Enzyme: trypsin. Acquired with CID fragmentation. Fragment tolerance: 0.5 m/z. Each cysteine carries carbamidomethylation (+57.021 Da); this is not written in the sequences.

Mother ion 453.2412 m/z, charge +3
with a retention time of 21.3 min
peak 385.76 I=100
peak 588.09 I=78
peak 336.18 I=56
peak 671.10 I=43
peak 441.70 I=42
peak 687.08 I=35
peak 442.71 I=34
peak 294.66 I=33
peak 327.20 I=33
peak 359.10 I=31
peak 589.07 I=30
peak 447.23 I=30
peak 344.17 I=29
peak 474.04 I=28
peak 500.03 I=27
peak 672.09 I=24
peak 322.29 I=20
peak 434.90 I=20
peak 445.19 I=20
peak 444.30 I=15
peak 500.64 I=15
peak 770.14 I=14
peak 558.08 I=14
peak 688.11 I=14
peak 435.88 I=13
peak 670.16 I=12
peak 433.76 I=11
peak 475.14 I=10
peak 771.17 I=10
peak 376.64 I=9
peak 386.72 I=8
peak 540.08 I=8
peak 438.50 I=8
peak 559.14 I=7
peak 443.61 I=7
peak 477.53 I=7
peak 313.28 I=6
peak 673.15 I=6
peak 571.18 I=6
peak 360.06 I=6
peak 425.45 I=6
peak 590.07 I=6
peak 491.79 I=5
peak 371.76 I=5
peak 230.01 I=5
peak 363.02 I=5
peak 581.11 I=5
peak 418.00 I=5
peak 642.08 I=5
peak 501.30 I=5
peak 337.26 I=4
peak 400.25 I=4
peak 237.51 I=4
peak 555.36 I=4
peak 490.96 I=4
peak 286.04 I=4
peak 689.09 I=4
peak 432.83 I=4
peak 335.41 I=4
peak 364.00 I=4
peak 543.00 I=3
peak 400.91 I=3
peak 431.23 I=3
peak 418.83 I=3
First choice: KAEQTLVNDPSR
Confidence: 90%
PTMs: none
Chemical formula: C56H96N18O21
Calculated monoisotopic mass: 1356.6997 Da
Error: +1.5 ppm
Matched intensity: 65%
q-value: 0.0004
Measured neutral mass: 1356.702 Da
Residues whose order the peaks leave open: K1-T5, P10-R12
Fragment ions:
peak 385.76 I=100 (b7²⁺)
peak 588.09 I=78 (y5)
peak 336.18 I=56 (b6²⁺)
peak 671.10 I=43 (b6)
peak 441.70 I=42 (unknown)
peak 687.08 I=35 (y6)
peak 442.71 I=34 (unknown)
peak 294.66 I=33 (y5²⁺)
peak 327.20 I=33 (b6-H2O²⁺)
peak 359.10 I=31 (y3)
peak 589.07 I=30 (y5 M+1)
peak 447.23 I=30 (prec-H2O³⁺)
peak 344.17 I=29 (y6²⁺)
peak 474.04 I=28 (y4)
peak 500.03 I=27 (b9²⁺)
peak 672.09 I=24 (b6 M+1)
peak 322.29 I=20 (unknown)
peak 434.90 I=20 (unknown)
peak 445.19 I=20 (unknown)
peak 444.30 I=15 (unknown)
peak 500.64 I=15 (unknown)
peak 770.14 I=14 (b7)
peak 558.08 I=14 (b5)
peak 688.11 I=14 (y6 M+1)
peak 435.88 I=13 (unknown)
peak 670.16 I=12 (y6-NH3)
peak 433.76 I=11 (b8-H2O²⁺)
peak 475.14 I=10 (y4 M+1)
peak 771.17 I=10 (unknown)
peak 376.64 I=9 (b7-H2O²⁺)
peak 386.72 I=8 (unknown)
peak 540.08 I=8 (unknown)
peak 438.50 I=8 (unknown)
peak 559.14 I=7 (unknown)
peak 443.61 I=7 (unknown)
peak 477.53 I=7 (unknown)
peak 313.28 I=6 (unknown)
peak 673.15 I=6 (unknown)
peak 571.18 I=6 (unknown)
peak 360.06 I=6 (y3 M+1)
peak 425.45 I=6 (unknown)
peak 590.07 I=6 (unknown)
peak 491.79 I=5 (unknown)
peak 371.76 I=5 (unknown)
peak 230.01 I=5 (unknown)
peak 363.02 I=5 (unknown)
peak 581.11 I=5 (unknown)
peak 418.00 I=5 (unknown)
peak 642.08 I=5 (unknown)
peak 501.30 I=5 (unknown)
peak 337.26 I=4 (unknown)
peak 400.25 I=4 (unknown)
peak 237.51 I=4 (unknown)
peak 555.36 I=4 (unknown)
peak 490.96 I=4 (unknown)
peak 286.04 I=4 (unknown)
peak 689.09 I=4 (unknown)
peak 432.83 I=4 (unknown)
peak 335.41 I=4 (unknown)
peak 364.00 I=4 (unknown)
peak 543.00 I=3 (unknown)
peak 400.91 I=3 (unknown)
peak 431.23 I=3 (unknown)
peak 418.83 I=3 (unknown)